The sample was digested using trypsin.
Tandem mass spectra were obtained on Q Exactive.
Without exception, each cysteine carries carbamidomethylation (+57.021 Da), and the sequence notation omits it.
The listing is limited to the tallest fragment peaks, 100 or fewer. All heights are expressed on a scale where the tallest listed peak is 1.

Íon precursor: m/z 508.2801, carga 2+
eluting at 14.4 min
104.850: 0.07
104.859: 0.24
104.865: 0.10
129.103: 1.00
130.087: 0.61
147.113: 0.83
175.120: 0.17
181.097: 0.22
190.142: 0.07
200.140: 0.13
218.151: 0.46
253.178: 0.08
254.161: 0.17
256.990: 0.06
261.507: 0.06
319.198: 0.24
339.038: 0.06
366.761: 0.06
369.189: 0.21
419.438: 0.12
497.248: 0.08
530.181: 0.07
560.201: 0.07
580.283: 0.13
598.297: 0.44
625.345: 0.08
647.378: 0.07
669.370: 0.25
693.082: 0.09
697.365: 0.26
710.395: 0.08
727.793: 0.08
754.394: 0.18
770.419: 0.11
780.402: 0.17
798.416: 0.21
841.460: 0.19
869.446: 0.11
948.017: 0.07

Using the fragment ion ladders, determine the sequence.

The precursor at m/z 508.2801 with charge 2+ has a neutral mass of 1014.546 Da.

From the C-terminus, the y series, with water plus one proton (19.018) as its origin:
y1 147.113: +128.095 = K
y2 218.151: +71.038 = A
y3 319.198: +101.047 = T
y ion 647.378: +328.180 = residues not identified by this step
Last y -> MH+ (whole peptide): 368.17 = residues not identified by this step

The b series goes from the N-terminus, and its starting value is a proton (1.007):
b2 254.161: +253.154 = possibly P + R (order not shown)
b3 369.189: +115.028 = D
b ion 497.248: +128.059 = possibly Q, or A + G (order not shown)
b ion 598.297: +101.049 = T
b ion 697.365: +99.068 = V
b ion 798.416: +101.051 = T
b ion 869.446: +71.030 = A
Between the last b ion and the whole peptide (MH+ - H2O): 128.10 = K

From these steps alone: {253.154}D{128.059}TVTAK.

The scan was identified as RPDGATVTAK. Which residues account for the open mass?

The gap of 253.154 is RP, calculated 253.154.
The gap of 128.059 is GA, calculated 128.059.
Calculated mass 1014.546 Da; observed 1014.546 Da.

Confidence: almost certain, 99%
Annotation: y1 147.113, y2 218.151, y3 319.198, y7 647.378, b2 254.161, b3 369.189, b5 497.248, b6 598.297, b7 697.365, b8 798.416, b9 869.446, y1-H2O 129.103, y1-NH3 130.087, y2-H2O 200.140, b6-H2O 580.283, b8-H2O 780.402, a7 669.370, a8 770.419, a9 841.460